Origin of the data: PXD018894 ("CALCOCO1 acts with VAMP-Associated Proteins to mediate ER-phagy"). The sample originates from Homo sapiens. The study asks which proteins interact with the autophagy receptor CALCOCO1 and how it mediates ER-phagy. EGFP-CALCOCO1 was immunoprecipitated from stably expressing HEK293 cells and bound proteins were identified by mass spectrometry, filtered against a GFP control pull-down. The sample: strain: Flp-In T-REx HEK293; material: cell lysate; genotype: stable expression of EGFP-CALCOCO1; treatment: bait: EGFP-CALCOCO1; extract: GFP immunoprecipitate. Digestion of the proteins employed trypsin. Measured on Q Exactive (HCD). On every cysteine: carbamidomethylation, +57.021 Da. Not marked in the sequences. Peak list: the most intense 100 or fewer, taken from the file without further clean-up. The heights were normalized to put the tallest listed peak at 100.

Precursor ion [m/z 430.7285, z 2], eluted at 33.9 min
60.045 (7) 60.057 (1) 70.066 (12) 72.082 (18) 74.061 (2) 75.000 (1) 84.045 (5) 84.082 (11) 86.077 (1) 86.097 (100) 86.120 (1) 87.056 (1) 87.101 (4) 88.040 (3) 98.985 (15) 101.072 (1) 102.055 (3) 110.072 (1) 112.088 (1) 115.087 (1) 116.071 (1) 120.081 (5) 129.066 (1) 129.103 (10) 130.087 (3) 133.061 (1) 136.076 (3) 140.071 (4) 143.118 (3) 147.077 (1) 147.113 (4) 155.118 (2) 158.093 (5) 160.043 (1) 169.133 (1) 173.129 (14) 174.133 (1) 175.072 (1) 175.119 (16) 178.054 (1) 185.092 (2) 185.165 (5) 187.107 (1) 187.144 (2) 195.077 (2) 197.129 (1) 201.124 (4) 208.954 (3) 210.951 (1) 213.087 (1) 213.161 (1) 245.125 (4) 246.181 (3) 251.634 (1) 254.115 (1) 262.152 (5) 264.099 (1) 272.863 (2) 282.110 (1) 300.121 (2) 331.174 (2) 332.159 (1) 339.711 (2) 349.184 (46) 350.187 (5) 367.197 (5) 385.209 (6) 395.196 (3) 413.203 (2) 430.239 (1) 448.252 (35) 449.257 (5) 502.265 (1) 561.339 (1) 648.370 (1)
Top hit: [Gln->pyro-Glu]-QTSLVSSR
Assignment confidence: 99%
Modified residues: cyclisation to pyroglutamate on the N-terminus; Theoretical neutral mass: 859.4399 Da; Precursor error: +2.9 ppm; Matched intensity: 73%; Backbone bonds with an ion: 6 of 7; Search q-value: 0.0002; Species: Homo sapiens; Measured neutral mass: 859.442 Da
Fragment annotation:
imm(S) 60.045
imm(V) 72.082
imm(T) 74.061
a1 84.045
imm(L/I) 86.097
imm(L/I) iso1 87.101
imm(Q) 101.072
imm(R-NH3) 112.088
int. SS-CO 147.077
y1-NH3 158.093
int. SL-CO 173.129
int. SL-CO iso1 174.133
int. SS 175.072
y1 175.119
a2 185.092
int. LV-CO 185.165
int. VS 187.107
b2-H2O 195.077
int. SL 201.124
b2 213.087
int. LV 213.161
y2-NH3 245.125
y2 262.152
b3-H2O 282.110
b3 300.121
y3-H2O 331.174
y3-NH3 332.159
y3 349.184
y3 iso1 350.187
a4 385.209
b4-H2O 395.196
b4 413.203
y4-H2O 430.239
y4 448.252
y4 iso1 449.257
y5 561.339
y6 648.370